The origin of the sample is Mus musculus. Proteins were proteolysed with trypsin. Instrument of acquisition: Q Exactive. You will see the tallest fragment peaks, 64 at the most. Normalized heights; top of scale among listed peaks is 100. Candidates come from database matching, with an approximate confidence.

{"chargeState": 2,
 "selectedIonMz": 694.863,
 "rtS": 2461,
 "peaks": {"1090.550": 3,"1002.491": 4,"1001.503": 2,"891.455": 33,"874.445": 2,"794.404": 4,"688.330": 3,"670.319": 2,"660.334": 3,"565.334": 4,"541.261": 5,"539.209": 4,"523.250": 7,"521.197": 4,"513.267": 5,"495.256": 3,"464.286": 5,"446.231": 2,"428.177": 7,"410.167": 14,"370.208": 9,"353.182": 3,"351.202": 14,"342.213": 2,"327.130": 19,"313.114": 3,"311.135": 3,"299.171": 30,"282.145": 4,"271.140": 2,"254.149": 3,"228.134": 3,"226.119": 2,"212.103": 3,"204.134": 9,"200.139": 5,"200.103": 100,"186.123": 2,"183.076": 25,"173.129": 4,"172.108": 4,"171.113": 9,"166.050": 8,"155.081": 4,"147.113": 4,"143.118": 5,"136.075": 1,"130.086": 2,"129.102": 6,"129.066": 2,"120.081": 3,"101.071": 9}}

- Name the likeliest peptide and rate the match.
  AQVAQPGGDTIFGK
Assignment confidence: high

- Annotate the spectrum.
  - 200.103: b2
- 891.455: y9
- 299.171: b3
- 183.076: b2-NH3
- 327.130: PGGD internal
- 351.202: y3
- 370.208: b4
- 101.071: Imm-Q
- 204.134: y2
- 171.113: VA internal
- 428.177: PGGDT internal
- 129.102: y1-H2O
- 143.118: VA-CO internal
- 200.139: QV-CO internal
- 541.261: PGGDTI internal
- 464.286: y4
- 172.108: a2
- 155.081: PG internal
- 147.113: y1
- 1002.491: y10-NH3
- 794.404: y8
- 282.145: b3-NH3
- 565.334: y5
- 120.081: Imm-F
- 353.182: b4-NH3
- 228.134: QV internal
- 212.103: PGG internal
- 1090.550: y11
- 130.086: y1-NH3
- 226.119: QP internal
- 1001.503: y10-H2O
- 186.123: y2-H2O
- 342.213: a4
- 446.231: y9++